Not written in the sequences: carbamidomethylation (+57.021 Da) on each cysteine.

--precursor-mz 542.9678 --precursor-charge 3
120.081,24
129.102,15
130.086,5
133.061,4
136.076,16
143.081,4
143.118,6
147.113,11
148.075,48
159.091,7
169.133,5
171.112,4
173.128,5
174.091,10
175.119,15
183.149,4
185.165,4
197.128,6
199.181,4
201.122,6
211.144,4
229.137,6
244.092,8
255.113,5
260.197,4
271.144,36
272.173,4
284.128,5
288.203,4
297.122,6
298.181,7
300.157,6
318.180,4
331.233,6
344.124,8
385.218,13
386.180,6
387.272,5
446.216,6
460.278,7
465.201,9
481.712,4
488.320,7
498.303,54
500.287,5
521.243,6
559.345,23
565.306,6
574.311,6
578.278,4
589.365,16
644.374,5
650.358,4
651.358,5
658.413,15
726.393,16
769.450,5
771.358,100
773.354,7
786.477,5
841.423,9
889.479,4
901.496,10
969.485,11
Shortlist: {"RLDLPMDQVVEALK": "99%"}
Mods: none
Molecular formula: C71H123N19O22S
Calculated monoisotopic mass: 1625.8811 Da
Error: +0.3 ppm
Matched intensity: 33%
Bonds covered: 11 of 13
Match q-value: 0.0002
Neutral mass: 1625.882 Da
Residues the ladder does not order: R1-D3
Marked peaks:
120.081,24 unknown
129.102,15 y1-18
130.086,5 y1-17
133.061,4 unknown
136.076,16 unknown
143.081,4 unknown
143.118,6 unknown
147.113,11 y1
148.075,48 unknown
159.091,7 unknown
169.133,5 unknown
171.112,4 unknown
173.128,5 unknown
174.091,10 unknown
175.119,15 unknown
183.149,4 unknown
185.165,4 unknown
197.128,6 unknown
199.181,4 unknown
201.122,6 unknown
211.144,4 unknown
229.137,6 unknown
244.092,8 unknown
255.113,5 unknown
260.197,4 y2
271.144,36 unknown
272.173,4 unknown
284.128,5 unknown
288.203,4 unknown
297.122,6 unknown
298.181,7 b5^2
300.157,6 int VEA
318.180,4 unknown
331.233,6 y3
344.124,8 unknown
385.218,13 b3
386.180,6 unknown
387.272,5 unknown
446.216,6 unknown
460.278,7 y4
465.201,9 unknown
481.712,4 unknown
488.320,7 unknown
498.303,54 b4
500.287,5 unknown
521.243,6 unknown
559.345,23 y5
565.306,6 y10^2
574.311,6 unknown
578.278,4 unknown
589.365,16 unknown
644.374,5 unknown
650.358,4 unknown
651.358,5 unknown
658.413,15 y6
726.393,16 b6
769.450,5 y7-17
771.358,100 unknown
773.354,7 unknown
786.477,5 y7
841.423,9 b7
889.479,4 unknown
901.496,10 y8
969.485,11 b8

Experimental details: The sample: organism: Synechococcus; treatment: uninfected. Digestion protease: trypsin. The measurements used Q Exactive as the mass spectrometer and HCD for fragmentation.